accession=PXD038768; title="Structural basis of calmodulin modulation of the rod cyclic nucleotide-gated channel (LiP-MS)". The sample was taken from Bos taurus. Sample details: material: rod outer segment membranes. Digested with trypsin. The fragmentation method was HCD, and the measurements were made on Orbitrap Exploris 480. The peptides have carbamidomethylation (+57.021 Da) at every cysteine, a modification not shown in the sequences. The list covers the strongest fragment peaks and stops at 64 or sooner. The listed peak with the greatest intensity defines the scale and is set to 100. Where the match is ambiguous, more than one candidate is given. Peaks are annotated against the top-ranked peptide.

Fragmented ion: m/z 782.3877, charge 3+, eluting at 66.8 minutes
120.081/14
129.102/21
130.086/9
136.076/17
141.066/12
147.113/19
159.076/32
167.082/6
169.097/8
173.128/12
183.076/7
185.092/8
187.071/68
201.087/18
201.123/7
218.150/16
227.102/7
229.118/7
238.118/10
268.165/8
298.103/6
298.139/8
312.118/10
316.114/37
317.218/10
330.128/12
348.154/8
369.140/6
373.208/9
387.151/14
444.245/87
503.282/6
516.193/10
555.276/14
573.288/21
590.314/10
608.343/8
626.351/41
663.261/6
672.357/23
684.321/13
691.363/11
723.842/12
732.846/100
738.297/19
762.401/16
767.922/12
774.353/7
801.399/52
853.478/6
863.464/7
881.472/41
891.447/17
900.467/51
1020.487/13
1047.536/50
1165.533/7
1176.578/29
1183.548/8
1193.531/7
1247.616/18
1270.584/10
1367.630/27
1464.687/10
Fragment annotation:
732.846,y14 2+
881.472,b9
626.351,b6
1367.630,y13
573.288,y6-NH3
129.102,y1-H2O
147.113,y1
136.076,Imm-Y
891.447,y9
762.401,y8
684.321,y13 2+
1020.487,y10
330.128,internal EEA
723.842,y14-H2O 2+
691.363,y7
1270.584,y12
317.218,y3
590.314,y6
1464.687,y14
312.118,internal EEA-H2O
130.086,y1-NH3
1183.548,y11
268.165,internal PAV
608.343,b6-H2O
348.154,internal PSY
1165.533,y11-H2O
863.464,b9-H2O
503.282,y5
853.478,a9
Interpretation: KETPAVPSAPPSYEEATSGEGLK, very strong, 99%
Modified residues: none; Calculated monoisotopic mass: 2344.1434 Da; Backbone bonds with an ion: 13 of 22; Observed mass: 2344.141 Da; Stretches of unproven order: K1-V6, P7-A9, G19-E20, G21-L22